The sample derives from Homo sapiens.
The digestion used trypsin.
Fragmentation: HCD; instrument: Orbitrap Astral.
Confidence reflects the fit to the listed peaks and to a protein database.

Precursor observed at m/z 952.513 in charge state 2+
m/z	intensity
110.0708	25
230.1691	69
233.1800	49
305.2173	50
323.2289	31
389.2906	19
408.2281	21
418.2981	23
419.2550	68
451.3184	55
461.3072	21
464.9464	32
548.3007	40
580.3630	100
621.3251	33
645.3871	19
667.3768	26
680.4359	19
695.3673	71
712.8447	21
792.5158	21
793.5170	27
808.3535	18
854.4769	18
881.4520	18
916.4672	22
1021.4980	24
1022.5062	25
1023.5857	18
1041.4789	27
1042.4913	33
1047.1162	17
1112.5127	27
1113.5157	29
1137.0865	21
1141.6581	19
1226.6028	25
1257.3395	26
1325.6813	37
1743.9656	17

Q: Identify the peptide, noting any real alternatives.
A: {"[+304.2071]-NEFWC[+57.0215]ALVEK[+304.2071]": "almost certain"}

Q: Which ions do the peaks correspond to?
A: 451.32 is y1 | 580.36 is y2 | 792.52 is y4 | 1023.59 is y6 | 419.26 is b1 | 548.30 is b2 | 695.37 is b3 | 881.45 is b4 | 1041.48 is b5 | 1112.51 is b6 | 667.38 is a3 | 305.22 is cleaved tag | 1042.49 is b5 13C | 1113.52 is b6 13C

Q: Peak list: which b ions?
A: b1, b2, b3, b4, b5 and b6.